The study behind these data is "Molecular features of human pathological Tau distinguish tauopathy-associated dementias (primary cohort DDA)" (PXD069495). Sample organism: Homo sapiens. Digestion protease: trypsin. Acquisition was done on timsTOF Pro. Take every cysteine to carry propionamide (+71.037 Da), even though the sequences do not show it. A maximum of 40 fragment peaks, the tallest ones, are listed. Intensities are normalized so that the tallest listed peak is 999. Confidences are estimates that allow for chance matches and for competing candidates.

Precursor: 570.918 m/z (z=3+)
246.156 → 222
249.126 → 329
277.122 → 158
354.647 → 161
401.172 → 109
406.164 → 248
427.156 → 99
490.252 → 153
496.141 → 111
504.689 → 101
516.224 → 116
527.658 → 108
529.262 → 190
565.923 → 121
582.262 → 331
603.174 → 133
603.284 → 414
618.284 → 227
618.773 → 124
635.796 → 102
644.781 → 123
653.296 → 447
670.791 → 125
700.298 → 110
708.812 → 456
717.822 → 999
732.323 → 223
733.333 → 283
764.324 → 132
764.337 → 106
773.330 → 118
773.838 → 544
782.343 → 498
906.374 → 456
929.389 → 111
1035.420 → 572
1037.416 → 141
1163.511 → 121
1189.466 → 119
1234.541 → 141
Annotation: y2 = 246.156 | a2 = 249.126 | b2 = 277.122 | b3 = 406.164 | y9^2+ = 582.262 | y5 = 603.284 | y11-17^2+ = 644.781 | y11^2+ = 653.296 | y12-18^2+ = 708.812 | y12^2+ = 717.822 | y6 = 732.323 | y13-18^2+ = 773.330 | y13-17^2+ = 773.838 | y13^2+ = 782.343 | y7 = 906.374 | y8 = 1035.420 | y9 = 1163.511 | y10 = 1234.541
Ranked matches: {"FEEAAKECENQDAR": "99%"}
Modifications: only the fixed ones
Bonds covered: 10 of 13
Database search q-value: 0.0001
From protein: Versican core protein (VCAN, P13611)
Protein positions: 263-276
Protein's organism: Homo sapiens
Precursor neutral mass: 1709.732 Da
Specificity: one end was not made by the enzyme
Residues whose order the peaks leave open: N10-D12, A13-R14